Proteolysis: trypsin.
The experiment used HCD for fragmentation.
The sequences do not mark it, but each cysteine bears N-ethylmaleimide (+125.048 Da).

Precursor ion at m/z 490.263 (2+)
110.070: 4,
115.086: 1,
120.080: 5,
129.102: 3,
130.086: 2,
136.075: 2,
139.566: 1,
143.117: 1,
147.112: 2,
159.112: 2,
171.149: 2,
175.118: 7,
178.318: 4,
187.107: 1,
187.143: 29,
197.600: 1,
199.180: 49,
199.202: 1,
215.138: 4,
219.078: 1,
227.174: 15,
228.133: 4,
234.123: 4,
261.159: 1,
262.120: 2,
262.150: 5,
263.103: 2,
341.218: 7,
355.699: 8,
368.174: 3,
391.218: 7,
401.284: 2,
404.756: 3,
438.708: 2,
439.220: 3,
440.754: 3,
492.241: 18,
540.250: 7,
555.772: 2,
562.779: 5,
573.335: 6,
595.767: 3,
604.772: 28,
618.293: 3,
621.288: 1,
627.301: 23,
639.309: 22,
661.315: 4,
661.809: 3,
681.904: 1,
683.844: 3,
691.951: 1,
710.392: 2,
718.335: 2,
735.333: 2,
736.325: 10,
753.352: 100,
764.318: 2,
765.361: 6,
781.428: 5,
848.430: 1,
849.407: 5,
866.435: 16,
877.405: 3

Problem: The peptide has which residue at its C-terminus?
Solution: The residue is arginine (R).

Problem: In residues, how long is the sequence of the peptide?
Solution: Number of residues: 8.

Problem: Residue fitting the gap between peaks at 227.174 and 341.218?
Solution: The separation is 114.044, consistent with asparagine (N) at residue mass 114.043.

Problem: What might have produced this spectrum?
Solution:
1) LLNFTESR: 99%

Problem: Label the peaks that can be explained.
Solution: y1 at 175.118; y2 at 262.150; y4 at 492.241; y5 at 639.309; y6 at 753.352; y7 at 866.435; b2 at 227.174; b3 at 341.218; y6-NH3 at 736.325; y6-H2O++ at 368.174; y7-H2O at 848.430; y7-NH3 at 849.407; a2 at 199.180; LN internal at 228.133; NF-CO internal at 234.123; NF internal at 262.120; Imm-F at 120.080

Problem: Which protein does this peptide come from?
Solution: Serine/threonine-protein kinase (Rt10032_c01g0241, A0A511K9U1, Rhodotorula toruloides), residues 226 to 233 (not unique: other genes encoding it, 3).

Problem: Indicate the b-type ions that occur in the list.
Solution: b2 and b3.

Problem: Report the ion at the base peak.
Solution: At m/z 753.352 the ion is y6, which denotes the last 6 residues (NFTESR), charge 1+.

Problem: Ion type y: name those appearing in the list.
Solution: y1, y2, y4, y5, y6 and y7.